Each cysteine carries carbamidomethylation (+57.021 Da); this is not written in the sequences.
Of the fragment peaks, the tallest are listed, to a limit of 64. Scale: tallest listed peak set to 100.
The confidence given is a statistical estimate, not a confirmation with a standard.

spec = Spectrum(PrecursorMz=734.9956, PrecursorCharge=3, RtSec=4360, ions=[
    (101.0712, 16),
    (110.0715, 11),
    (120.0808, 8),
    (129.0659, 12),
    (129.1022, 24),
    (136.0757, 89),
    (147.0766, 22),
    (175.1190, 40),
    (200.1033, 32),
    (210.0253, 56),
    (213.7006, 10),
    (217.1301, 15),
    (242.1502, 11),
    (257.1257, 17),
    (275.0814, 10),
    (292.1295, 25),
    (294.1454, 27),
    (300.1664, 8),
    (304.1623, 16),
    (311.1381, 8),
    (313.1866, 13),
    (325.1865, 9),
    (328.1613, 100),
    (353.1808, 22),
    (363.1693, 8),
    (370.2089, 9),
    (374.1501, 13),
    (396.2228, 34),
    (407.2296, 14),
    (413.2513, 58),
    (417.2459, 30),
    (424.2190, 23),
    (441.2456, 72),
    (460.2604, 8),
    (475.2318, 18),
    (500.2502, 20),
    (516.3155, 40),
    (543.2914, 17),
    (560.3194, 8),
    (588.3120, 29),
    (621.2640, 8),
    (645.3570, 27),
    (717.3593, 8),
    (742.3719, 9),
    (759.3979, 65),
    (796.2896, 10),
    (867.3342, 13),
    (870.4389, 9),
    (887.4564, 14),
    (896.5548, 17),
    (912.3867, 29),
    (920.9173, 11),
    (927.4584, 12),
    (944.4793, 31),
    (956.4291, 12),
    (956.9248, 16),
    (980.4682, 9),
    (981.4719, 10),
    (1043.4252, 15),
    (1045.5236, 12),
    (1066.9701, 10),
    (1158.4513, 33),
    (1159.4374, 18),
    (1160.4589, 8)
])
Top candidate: unassigned
Neutral mass: 2201.965 Da

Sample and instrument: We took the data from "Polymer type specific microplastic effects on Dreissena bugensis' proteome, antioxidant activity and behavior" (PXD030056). The sample is from Dreissena rostriformis bugensis. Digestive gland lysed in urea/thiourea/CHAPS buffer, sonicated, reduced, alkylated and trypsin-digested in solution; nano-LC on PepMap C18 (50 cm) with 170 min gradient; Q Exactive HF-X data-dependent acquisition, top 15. Experimental condition: material: digestive gland. Protease for the digest: trypsin. Which instrument? Q Exactive HF-X.